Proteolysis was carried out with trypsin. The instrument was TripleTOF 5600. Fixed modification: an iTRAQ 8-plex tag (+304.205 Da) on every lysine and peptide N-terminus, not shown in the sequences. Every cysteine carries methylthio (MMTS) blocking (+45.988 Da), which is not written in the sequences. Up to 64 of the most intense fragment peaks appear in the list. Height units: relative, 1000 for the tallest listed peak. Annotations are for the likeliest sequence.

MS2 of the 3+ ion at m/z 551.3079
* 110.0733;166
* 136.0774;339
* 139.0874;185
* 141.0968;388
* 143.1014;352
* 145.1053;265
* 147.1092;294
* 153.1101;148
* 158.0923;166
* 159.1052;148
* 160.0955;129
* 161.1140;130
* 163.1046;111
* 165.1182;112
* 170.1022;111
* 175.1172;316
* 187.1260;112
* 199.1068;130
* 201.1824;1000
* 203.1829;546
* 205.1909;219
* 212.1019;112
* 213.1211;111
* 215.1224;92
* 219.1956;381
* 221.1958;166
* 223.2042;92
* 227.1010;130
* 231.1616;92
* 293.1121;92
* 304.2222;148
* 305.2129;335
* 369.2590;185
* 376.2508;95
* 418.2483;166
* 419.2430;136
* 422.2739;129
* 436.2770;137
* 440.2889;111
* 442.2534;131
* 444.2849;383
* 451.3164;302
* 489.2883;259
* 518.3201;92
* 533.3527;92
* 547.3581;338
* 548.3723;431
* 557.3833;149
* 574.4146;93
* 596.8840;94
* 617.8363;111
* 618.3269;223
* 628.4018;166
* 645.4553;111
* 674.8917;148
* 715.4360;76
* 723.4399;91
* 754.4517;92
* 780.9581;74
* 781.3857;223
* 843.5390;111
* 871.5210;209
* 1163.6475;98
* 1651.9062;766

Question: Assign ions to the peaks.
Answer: 136.0774: immonium Y | 158.0923: y1-NH3 | 175.1172: y1 | 231.1616: b1++ | 305.2129: intact tag | 418.2483: y4 | 436.2770: b5++ | 617.8363: b8++ | 618.3269: y6 | 628.4018: b3-NH3 | 781.3857: y7 | 843.5390: a5 | 871.5210: b5 | 1163.6475: b7 | 1651.9062: precursor

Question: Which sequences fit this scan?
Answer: RLAPEYEAAATR (0.99)

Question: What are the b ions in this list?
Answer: b1, b5, b7 and b8.

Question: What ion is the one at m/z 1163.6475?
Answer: The ion b7 gives the peak at m/z 1163.6475; it corresponds to the first 7 residues (RLAPEYE), charge 1+.